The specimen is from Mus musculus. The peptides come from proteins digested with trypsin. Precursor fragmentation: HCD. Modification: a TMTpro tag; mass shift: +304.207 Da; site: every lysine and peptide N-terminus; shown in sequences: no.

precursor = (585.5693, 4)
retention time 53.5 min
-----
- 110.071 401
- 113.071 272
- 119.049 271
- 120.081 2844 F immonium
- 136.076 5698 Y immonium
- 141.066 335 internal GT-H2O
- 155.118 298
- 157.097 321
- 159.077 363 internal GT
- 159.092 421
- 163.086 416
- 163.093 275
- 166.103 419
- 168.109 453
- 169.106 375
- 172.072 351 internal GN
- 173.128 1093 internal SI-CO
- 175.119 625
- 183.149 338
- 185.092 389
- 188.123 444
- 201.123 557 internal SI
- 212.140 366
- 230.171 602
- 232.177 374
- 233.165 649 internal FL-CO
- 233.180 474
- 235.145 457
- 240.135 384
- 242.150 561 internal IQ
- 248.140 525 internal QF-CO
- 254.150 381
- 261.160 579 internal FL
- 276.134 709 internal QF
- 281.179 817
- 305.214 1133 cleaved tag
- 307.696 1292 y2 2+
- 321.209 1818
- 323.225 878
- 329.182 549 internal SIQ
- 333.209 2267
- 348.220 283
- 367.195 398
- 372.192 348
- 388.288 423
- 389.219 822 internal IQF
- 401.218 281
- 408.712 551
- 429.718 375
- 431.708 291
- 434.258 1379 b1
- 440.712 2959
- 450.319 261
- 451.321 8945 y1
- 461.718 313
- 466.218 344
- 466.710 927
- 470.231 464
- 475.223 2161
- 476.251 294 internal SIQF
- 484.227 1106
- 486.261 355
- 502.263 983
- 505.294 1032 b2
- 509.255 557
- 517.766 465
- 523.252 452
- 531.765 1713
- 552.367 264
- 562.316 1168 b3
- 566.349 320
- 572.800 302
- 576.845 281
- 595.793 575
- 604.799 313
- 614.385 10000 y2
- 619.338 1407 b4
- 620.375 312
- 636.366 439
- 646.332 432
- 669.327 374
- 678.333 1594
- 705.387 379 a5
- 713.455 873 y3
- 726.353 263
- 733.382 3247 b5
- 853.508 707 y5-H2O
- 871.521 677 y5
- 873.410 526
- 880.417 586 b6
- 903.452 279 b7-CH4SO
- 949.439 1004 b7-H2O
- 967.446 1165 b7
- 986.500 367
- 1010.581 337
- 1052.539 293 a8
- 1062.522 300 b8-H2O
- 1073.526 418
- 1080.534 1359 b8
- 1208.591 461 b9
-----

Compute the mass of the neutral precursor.
Computed: 2338.248 Da. Method: (m/z − 1.00728) × 4.

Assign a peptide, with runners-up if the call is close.
EAGGNM[Oxidation]SIQFLGTVYK (confidence 0.99)

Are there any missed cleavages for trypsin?
Count: 0.

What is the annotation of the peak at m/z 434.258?
m/z 434.258 is assigned as b1, that is, the first residue (E), charge 1+.